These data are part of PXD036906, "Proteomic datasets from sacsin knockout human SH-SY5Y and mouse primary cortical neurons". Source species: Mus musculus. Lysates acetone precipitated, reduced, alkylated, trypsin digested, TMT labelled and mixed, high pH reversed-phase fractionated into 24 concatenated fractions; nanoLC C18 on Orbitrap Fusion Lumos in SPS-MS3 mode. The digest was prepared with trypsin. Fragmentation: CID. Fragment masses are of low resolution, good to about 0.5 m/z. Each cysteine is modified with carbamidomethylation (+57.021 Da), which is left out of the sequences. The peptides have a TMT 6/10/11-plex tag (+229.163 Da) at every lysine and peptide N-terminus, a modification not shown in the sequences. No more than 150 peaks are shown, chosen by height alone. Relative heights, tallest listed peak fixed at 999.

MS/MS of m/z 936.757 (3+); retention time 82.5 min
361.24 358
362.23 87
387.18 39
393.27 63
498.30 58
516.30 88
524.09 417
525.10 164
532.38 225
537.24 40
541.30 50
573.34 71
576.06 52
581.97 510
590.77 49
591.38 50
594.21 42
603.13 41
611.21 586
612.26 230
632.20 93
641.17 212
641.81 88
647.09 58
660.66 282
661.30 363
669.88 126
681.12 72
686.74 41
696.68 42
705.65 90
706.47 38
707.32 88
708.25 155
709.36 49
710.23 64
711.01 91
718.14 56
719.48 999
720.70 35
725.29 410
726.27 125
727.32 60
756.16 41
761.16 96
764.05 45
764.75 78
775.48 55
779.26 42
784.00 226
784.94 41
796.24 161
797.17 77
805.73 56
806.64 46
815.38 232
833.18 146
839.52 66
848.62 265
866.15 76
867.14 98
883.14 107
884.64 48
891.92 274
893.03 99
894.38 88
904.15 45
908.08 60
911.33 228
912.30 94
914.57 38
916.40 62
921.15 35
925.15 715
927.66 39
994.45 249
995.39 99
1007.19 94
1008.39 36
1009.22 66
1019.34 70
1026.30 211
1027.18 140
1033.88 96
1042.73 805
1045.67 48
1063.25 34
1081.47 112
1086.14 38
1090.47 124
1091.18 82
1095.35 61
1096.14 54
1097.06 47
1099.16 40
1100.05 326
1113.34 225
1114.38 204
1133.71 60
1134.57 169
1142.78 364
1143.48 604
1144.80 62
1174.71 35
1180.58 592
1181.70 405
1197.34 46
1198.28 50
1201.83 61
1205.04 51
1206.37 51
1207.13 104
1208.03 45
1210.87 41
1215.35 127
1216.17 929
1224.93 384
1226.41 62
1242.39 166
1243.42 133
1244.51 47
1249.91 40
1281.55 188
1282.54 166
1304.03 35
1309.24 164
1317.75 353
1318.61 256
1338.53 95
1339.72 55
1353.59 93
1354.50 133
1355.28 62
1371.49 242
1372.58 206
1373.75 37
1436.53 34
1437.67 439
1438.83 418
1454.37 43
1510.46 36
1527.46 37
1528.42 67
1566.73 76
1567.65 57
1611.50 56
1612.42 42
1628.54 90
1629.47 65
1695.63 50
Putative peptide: YGSGSGQQSVTGVEESDDANSYWR, 0.99
Mods: only the fixed ones; Monoisotopic mass: 2807.2473 Da; Explained intensity: 56%; Bonds covered: 18 of 23; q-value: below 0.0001; Protein: Stromal cell-derived factor 2-like protein 1 (Sdf2l1, Q9ESP1); Position in protein: 60-83; Observed mass: 2807.249 Da; Residues the ladder does not order: G2-S3, G4-Q8
Peaks accounted for: y2 at 361.24, y2 13C at 362.23, b1 at 393.27, y3 at 524.09, y3 13C at 525.10, b3 at 537.24, y4 at 611.21, y4 13C at 612.26, b12++ at 669.88, y5-H2O at 707.32, y5-NH3 at 708.25, y5-NH3 13C at 709.36, b13++ at 719.48, y5 at 725.29, y5 13C at 726.27, y6-NH3 at 779.26, b14++ at 784.00, y6 at 796.24, y6 13C at 797.17, b15++ at 848.62, b16++ at 891.92, y7-NH3 at 894.38, y7 at 911.33, y7 13C at 912.30, b8 at 994.45, b8 13C at 995.39, b18++ at 1007.19, y8 at 1026.30, y8 13C at 1027.18, b19++ at 1042.73, b9 at 1081.47, b20-H2O++ at 1090.47, y9 at 1113.34, b21++ at 1143.48, b10 at 1180.58, b10 13C at 1181.70, b22++ at 1224.93, y10 at 1242.39, y10 13C at 1243.42, b11 at 1281.55, b11 13C at 1282.54, b23++ at 1317.75, b12 at 1338.53, b12 13C at 1339.72, y11-H2O at 1353.59, y11-NH3 at 1354.50, y11 at 1371.49, y11 13C at 1372.58, b13 at 1437.67, b13 13C at 1438.83, b14 at 1566.73, b14 13C at 1567.65, y14 at 1628.54, y14 13C at 1629.47